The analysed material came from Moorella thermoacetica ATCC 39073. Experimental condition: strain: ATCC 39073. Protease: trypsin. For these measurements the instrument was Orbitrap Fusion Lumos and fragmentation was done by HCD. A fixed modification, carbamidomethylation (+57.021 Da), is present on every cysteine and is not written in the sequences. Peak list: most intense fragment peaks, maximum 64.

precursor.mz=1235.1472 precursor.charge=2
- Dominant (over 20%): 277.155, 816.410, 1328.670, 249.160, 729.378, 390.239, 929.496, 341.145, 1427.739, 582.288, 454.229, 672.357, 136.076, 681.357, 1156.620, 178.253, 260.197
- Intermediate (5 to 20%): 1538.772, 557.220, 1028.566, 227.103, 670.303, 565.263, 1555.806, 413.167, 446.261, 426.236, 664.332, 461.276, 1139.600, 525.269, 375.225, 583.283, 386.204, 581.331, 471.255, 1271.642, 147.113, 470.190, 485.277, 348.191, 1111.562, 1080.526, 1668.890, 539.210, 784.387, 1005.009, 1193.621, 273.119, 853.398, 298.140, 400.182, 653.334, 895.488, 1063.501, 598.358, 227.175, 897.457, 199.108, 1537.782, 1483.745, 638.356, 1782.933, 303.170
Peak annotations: 277.155 -> b2; 816.410 -> y8; 1328.670 -> y13; 249.160 -> a2; 729.378 -> y7; 390.239 -> b3; 929.496 -> y9; 341.145 -> PEN internal; 1427.739 -> y14; 582.288 -> PENLQ internal; 454.229 -> PENL internal; 672.357 -> y6; 136.076 -> immonium Y; 681.357 -> PENLQV internal; 1156.620 -> y11; 260.197 -> y2; 1538.772 -> y15-NH3; 1028.566 -> y10; 227.103 -> PE internal; 1555.806 -> y15; 413.167 -> PEAD internal; 446.261 -> y4; 461.276 -> b4; 1139.600 -> y11-NH3; 375.225 -> y3; 1271.642 -> y12; 147.113 -> y1; 1668.890 -> y16; 784.387 -> b7-NH3; 1005.009 -> y19++; 298.140 -> APE internal; 400.182 -> QVGD internal; 227.175 -> IL internal; 199.108 -> PE-CO internal; 1537.782 -> y15-H2O; 1782.933 -> y17
Top hit: YILAPENLQVGDQVISGPEADIK
Assignment confidence: very high
Could also be: n/a
Chemical formula: C110H177N27O37; Calculated mass: 2468.2799 Da; Intensity explained: 77%; Bond coverage: 19 of 22; From protein: Large ribosomal subunit protein uL2 (rplB, Q2RFQ0); Species: Moorella thermoacetica; Neutral mass: 2468.280 Da; Residues the ladder does not order: Y1-I2, P5-E6, P18-E19
Another precursor seems to contribute: LVSGQLVDSSGTTITDSNISTVFK, charge 2, m/z 1235.14; its peaks: 581.331 -> y5; 598.358 -> b6; 895.488 -> y8; 1111.562 -> y10